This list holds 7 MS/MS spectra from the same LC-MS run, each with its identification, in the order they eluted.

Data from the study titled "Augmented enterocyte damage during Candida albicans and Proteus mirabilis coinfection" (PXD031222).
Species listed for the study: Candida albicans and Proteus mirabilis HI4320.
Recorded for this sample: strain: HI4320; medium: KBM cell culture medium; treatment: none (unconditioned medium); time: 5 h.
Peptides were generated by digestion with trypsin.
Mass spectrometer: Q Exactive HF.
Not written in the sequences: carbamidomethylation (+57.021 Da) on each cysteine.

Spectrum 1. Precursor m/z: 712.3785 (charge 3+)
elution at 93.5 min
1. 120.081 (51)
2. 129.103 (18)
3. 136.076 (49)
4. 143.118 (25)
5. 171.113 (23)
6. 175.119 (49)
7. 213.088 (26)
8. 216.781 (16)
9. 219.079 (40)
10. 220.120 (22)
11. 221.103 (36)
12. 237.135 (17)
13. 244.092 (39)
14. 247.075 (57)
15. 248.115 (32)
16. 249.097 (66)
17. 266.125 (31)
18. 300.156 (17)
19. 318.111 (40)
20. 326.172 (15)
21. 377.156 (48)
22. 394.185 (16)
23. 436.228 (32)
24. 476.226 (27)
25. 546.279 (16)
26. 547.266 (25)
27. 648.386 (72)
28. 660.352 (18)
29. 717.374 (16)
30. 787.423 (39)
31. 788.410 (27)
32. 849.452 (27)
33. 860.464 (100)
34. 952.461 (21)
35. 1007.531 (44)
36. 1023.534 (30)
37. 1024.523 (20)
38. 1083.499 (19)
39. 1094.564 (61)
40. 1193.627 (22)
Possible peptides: {"QHQVAIGAHVAYPDLVGFGR": "90%"}
Fragment ions:
1. 120.081 (51) "immonium F"
2. 129.103 (18) "unknown"
3. 136.076 (49) "immonium Y"
4. 143.118 (25) "internal VA-CO"
5. 171.113 (23) "internal VA"
6. 175.119 (49) "y1"
7. 213.088 (26) "internal PD"
8. 216.781 (16) "unknown"
9. 219.079 (40) "unknown"
10. 220.120 (22) "unknown"
11. 221.103 (36) "unknown"
12. 237.135 (17) "internal HV"
13. 244.092 (39) "unknown"
14. 247.075 (57) "unknown"
15. 248.115 (32) "b2-H2O"
16. 249.097 (66) "b2-NH3"
17. 266.125 (31) "b2"
18. 300.156 (17) "unknown"
19. 318.111 (40) "unknown"
20. 326.172 (15) "internal PDL"
21. 377.156 (48) "b3-NH3"
22. 394.185 (16) "b3"
23. 436.228 (32) "y4"
24. 476.226 (27) "b4-NH3"
25. 546.279 (16) "b5-H2O"
26. 547.266 (25) "b5-NH3"
27. 648.386 (72) "y6"
28. 660.352 (18) "b6-NH3"
29. 717.374 (16) "b7-NH3"
30. 787.423 (39) "b8-H2O"
31. 788.410 (27) "b8-NH3"
32. 849.452 (27) "unknown"
33. 860.464 (100) "y8"
34. 952.461 (21) "unknown"
35. 1007.531 (44) "unknown"
36. 1023.534 (30) "y9"
37. 1024.523 (20) "b10-NH3"
38. 1083.499 (19) "unknown"
39. 1094.564 (61) "y10"
40. 1193.627 (22) "y11"

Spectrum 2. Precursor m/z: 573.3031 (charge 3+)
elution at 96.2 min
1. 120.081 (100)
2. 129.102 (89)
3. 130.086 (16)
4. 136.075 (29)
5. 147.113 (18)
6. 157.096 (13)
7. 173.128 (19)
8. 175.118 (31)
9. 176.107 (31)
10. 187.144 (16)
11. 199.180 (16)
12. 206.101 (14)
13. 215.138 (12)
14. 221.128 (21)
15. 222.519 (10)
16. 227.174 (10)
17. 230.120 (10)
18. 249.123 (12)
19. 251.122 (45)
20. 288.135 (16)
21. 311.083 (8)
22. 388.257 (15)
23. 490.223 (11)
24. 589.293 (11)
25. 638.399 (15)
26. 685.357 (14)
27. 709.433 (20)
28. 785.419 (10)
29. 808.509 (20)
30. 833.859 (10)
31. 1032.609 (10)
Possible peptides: {"GVMFTGSTEVAHILQK": "90%"}
Fragment ions:
1. 120.081 (100) "immonium F"
2. 129.102 (89) "a2"
3. 130.086 (16) "y1-NH3"
4. 136.075 (29) "unknown"
5. 147.113 (18) "y1"
6. 157.096 (13) "b2"
7. 173.128 (19) "unknown"
8. 175.118 (31) "unknown"
9. 176.107 (31) "unknown"
10. 187.144 (16) "unknown"
11. 199.180 (16) "internal IL-CO"
12. 206.101 (14) "unknown"
13. 215.138 (12) "unknown"
14. 221.128 (21) "internal FT-CO"
15. 222.519 (10) "unknown"
16. 227.174 (10) "internal IL"
17. 230.120 (10) "unknown"
18. 249.123 (12) "internal FT"
19. 251.122 (45) "unknown"
20. 288.135 (16) "b3"
21. 311.083 (8) "unknown"
22. 388.257 (15) "y3"
23. 490.223 (11) "unknown"
24. 589.293 (11) "unknown"
25. 638.399 (15) "y5"
26. 685.357 (14) "unknown"
27. 709.433 (20) "y6"
28. 785.419 (10) "unknown"
29. 808.509 (20) "y7"
30. 833.859 (10) "unknown"
31. 1032.609 (10) "unknown"

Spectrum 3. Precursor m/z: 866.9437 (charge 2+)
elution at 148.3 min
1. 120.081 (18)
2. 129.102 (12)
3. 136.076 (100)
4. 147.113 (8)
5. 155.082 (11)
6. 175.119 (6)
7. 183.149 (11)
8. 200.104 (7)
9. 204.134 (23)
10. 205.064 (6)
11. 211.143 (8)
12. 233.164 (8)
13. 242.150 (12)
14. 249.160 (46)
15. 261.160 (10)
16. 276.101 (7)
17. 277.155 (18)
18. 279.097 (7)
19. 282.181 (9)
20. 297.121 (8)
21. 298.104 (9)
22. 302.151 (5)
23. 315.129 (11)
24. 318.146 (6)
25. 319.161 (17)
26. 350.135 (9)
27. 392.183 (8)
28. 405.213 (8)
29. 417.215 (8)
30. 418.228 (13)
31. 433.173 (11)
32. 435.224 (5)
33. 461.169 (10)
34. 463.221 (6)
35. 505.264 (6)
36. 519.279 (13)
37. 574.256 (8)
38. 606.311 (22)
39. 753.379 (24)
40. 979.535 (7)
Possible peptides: {"YLQADYILFSTVDGK": "99%"}
Fragment ions:
1. 120.081 (18) "immonium F"
2. 129.102 (12) "y1-H2O"
3. 136.076 (100) "immonium Y"
4. 147.113 (8) "y1"
5. 155.082 (11) "unknown"
6. 175.119 (6) "unknown"
7. 183.149 (11) "unknown"
8. 200.104 (7) "internal QA"
9. 204.134 (23) "y2"
10. 205.064 (6) "unknown"
11. 211.143 (8) "unknown"
12. 233.164 (8) "internal LF-CO"
13. 242.150 (12) "internal LQ"
14. 249.160 (46) "a2"
15. 261.160 (10) "internal LF"
16. 276.101 (7) "unknown"
17. 277.155 (18) "b2"
18. 279.097 (7) "internal DY"
19. 282.181 (9) "unknown"
20. 297.121 (8) "unknown"
21. 298.104 (9) "unknown"
22. 302.151 (5) "unknown"
23. 315.129 (11) "internal QAD"
24. 318.146 (6) "unknown"
25. 319.161 (17) "y3"
26. 350.135 (9) "internal ADY"
27. 392.183 (8) "internal DYI"
28. 405.213 (8) "b3"
29. 417.215 (8) "unknown"
30. 418.228 (13) "y4"
31. 433.173 (11) "unknown"
32. 435.224 (5) "internal FSTV"
33. 461.169 (10) "unknown"
34. 463.221 (6) "internal ADYI"
35. 505.264 (6) "internal DYIL"
36. 519.279 (13) "y5"
37. 574.256 (8) "b5-NH3"
38. 606.311 (22) "y6"
39. 753.379 (24) "y7"
40. 979.535 (7) "y9"

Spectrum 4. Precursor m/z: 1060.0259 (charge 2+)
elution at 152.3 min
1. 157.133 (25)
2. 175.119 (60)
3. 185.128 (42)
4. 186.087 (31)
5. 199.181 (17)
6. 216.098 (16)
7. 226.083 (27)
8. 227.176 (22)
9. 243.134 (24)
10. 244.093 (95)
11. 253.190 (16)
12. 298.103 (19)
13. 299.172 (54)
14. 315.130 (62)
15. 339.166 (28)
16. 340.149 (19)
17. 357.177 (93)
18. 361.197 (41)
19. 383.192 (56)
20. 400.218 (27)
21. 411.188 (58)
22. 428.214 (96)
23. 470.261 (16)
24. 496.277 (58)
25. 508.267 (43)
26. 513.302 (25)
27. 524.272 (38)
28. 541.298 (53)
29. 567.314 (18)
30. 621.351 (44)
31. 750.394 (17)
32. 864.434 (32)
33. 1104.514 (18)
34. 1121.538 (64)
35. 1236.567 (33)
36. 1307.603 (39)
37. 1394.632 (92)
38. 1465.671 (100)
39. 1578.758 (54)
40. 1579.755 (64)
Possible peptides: {"LANELLASADQENELFWR": "99%"}
Fragment ions:
1. 157.133 (25) "a2"
2. 175.119 (60) "y1"
3. 185.128 (42) "b2"
4. 186.087 (31) "internal AN"
5. 199.181 (17) "internal LL-CO"
6. 216.098 (16) "internal NE-CO"
7. 226.083 (27) "internal NE-H2O"
8. 227.176 (22) "internal LL"
9. 243.134 (24) "internal EL"
10. 244.093 (95) "internal NE"
11. 253.190 (16) "unknown"
12. 298.103 (19) "unknown"
13. 299.172 (54) "b3"
14. 315.130 (62) "internal ANE"
15. 339.166 (28) "internal NEL-H2O"
16. 340.149 (19) "unknown"
17. 357.177 (93) "internal NEL"
18. 361.197 (41) "y2"
19. 383.192 (56) "unknown"
20. 400.218 (27) "a4"
21. 411.188 (58) "b4-NH3"
22. 428.214 (96) "b4"
23. 470.261 (16) "internal NELL"
24. 496.277 (58) "unknown"
25. 508.267 (43) "y3"
26. 513.302 (25) "a5"
27. 524.272 (38) "b5-NH3"
28. 541.298 (53) "b5"
29. 567.314 (18) "unknown"
30. 621.351 (44) "y4"
31. 750.394 (17) "y5"
32. 864.434 (32) "y6"
33. 1104.514 (18) "y8-NH3"
34. 1121.538 (64) "y8"
35. 1236.567 (33) "y9"
36. 1307.603 (39) "y10"
37. 1394.632 (92) "y11"
38. 1465.671 (100) "y12"
39. 1578.758 (54) "y13"
40. 1579.755 (64) "y13 iso1"

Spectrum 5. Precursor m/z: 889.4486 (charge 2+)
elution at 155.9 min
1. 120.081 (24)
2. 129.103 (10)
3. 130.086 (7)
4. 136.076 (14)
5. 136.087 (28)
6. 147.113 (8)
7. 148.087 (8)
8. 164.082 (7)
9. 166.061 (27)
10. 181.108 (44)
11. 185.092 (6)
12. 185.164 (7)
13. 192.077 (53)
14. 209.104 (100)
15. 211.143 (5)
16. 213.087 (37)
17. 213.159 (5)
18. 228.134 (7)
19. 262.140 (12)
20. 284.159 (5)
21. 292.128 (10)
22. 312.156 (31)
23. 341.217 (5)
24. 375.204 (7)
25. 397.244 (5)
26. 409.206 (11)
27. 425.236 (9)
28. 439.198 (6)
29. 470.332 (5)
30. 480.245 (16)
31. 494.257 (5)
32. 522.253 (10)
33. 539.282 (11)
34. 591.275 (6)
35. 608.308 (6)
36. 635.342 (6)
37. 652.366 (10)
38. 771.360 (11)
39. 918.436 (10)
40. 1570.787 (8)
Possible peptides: {"AHPDVLNLFYQAFDK": "99%"}
Fragment ions:
1. 120.081 (24) "immonium F"
2. 129.103 (10) "y1-H2O"
3. 130.086 (7) "y1-NH3"
4. 136.076 (14) "immonium Y"
5. 136.087 (28) "unknown"
6. 147.113 (8) "y1"
7. 148.087 (8) "unknown"
8. 164.082 (7) "unknown"
9. 166.061 (27) "unknown"
10. 181.108 (44) "a2"
11. 185.092 (6) "internal PD-CO"
12. 185.164 (7) "internal VL-CO"
13. 192.077 (53) "unknown"
14. 209.104 (100) "b2"
15. 211.143 (5) "unknown"
16. 213.087 (37) "internal PD"
17. 213.159 (5) "internal VL"
18. 228.134 (7) "internal LN"
19. 262.140 (12) "y2"
20. 284.159 (5) "unknown"
21. 292.128 (10) "internal YQ"
22. 312.156 (31) "internal PDV"
23. 341.217 (5) "internal LNL"
24. 375.204 (7) "internal NLF"
25. 397.244 (5) "unknown"
26. 409.206 (11) "y3"
27. 425.236 (9) "internal PDVL"
28. 439.198 (6) "internal FYQ"
29. 470.332 (5) "unknown"
30. 480.245 (16) "y4"
31. 494.257 (5) "unknown"
32. 522.253 (10) "unknown"
33. 539.282 (11) "internal PDVLN"
34. 591.275 (6) "y5-NH3"
35. 608.308 (6) "y5"
36. 635.342 (6) "unknown"
37. 652.366 (10) "internal PDVLNL"
38. 771.360 (11) "y6"
39. 918.436 (10) "y7"
40. 1570.787 (8) "unknown"

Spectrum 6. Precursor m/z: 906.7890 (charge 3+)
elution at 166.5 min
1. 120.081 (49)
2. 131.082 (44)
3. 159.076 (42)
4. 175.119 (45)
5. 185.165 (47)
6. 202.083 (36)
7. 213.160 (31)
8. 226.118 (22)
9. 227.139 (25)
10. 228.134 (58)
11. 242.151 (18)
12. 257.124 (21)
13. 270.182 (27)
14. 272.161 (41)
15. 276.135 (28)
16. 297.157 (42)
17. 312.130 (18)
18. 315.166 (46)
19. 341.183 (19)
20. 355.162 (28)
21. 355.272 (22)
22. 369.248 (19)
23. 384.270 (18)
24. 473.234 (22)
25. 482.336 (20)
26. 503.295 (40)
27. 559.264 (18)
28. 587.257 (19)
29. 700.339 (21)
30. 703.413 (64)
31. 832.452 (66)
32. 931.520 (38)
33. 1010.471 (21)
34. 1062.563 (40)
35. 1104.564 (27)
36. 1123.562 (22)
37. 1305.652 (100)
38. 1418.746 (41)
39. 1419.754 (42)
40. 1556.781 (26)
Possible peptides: {"SAINSLQGAFSSHINEMVESLTNLR": "90%"}
Fragment ions:
1. 120.081 (49) "immonium F"
2. 131.082 (44) "a2"
3. 159.076 (42) "b2"
4. 175.119 (45) "y1"
5. 185.165 (47) "unknown"
6. 202.083 (36) "internal NS"
7. 213.160 (31) "unknown"
8. 226.118 (22) "unknown"
9. 227.139 (25) "unknown"
10. 228.134 (58) "internal IN"
11. 242.151 (18) "internal LQ"
12. 257.124 (21) "internal QGA"
13. 270.182 (27) "unknown"
14. 272.161 (41) "b3"
15. 276.135 (28) "internal GAF"
16. 297.157 (42) "internal INS-H2O"
17. 312.130 (18) "internal SSH"
18. 315.166 (46) "internal INS"
19. 341.183 (19) "unknown"
20. 355.162 (28) "unknown"
21. 355.272 (22) "unknown"
22. 369.248 (19) "unknown"
23. 384.270 (18) "unknown"
24. 473.234 (22) "b5"
25. 482.336 (20) "unknown"
26. 503.295 (40) "y4"
27. 559.264 (18) "unknown"
28. 587.257 (19) "unknown"
29. 700.339 (21) "unknown"
30. 703.413 (64) "y6"
31. 832.452 (66) "y7"
32. 931.520 (38) "y8"
33. 1010.471 (21) "unknown"
34. 1062.563 (40) "y9"
35. 1104.564 (27) "unknown"
36. 1123.562 (22) "y20 2+"
37. 1305.652 (100) "y11"
38. 1418.746 (41) "y12"
39. 1419.754 (42) "y12 iso1"
40. 1556.781 (26) "unknown"

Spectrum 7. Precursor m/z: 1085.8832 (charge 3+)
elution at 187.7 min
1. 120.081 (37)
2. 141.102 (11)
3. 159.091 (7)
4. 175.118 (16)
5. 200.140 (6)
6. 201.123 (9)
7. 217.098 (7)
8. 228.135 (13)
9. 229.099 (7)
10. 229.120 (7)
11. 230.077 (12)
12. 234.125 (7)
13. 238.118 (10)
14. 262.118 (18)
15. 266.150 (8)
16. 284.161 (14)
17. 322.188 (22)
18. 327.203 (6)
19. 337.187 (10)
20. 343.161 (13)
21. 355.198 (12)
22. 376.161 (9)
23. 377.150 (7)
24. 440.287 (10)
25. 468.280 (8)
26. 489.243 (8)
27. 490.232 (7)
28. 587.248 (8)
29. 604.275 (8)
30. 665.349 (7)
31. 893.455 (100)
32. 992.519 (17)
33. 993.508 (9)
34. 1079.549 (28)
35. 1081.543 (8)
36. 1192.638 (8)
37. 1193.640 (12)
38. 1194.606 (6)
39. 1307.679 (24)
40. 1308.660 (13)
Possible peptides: {"APSVLFNELFNNIDFNIDLSVPMLTEFR": "90%"}
Fragment ions:
1. 120.081 (37) "immonium F"
2. 141.102 (11) "a2"
3. 159.091 (7) "unknown"
4. 175.118 (16) "y1"
5. 200.140 (6) "unknown"
6. 201.123 (9) "internal LS"
7. 217.098 (7) "unknown"
8. 228.135 (13) "a3"
9. 229.099 (7) "internal PM"
10. 229.120 (7) "internal ID"
11. 230.077 (12) "unknown"
12. 234.125 (7) "internal FN-CO"
13. 238.118 (10) "b3-H2O"
14. 262.118 (18) "internal FN"
15. 266.150 (8) "internal PSV-H2O"
16. 284.161 (14) "internal PSV"
17. 322.188 (22) "y2"
18. 327.203 (6) "a4"
19. 337.187 (10) "b4-H2O"
20. 343.161 (13) "internal NID"
21. 355.198 (12) "b4"
22. 376.161 (9) "internal FNN"
23. 377.150 (7) "unknown"
24. 440.287 (10) "a5"
25. 468.280 (8) "b5"
26. 489.243 (8) "internal LFNN"
27. 490.232 (7) "internal NIDF"
28. 587.248 (8) "unknown"
29. 604.275 (8) "unknown"
30. 665.349 (7) "unknown"
31. 893.455 (100) "y7"
32. 992.519 (17) "y8"
33. 993.508 (9) "unknown"
34. 1079.549 (28) "y9"
35. 1081.543 (8) "unknown"
36. 1192.638 (8) "y10"
37. 1193.640 (12) "y10 iso1"
38. 1194.606 (6) "unknown"
39. 1307.679 (24) "y11"
40. 1308.660 (13) "unknown"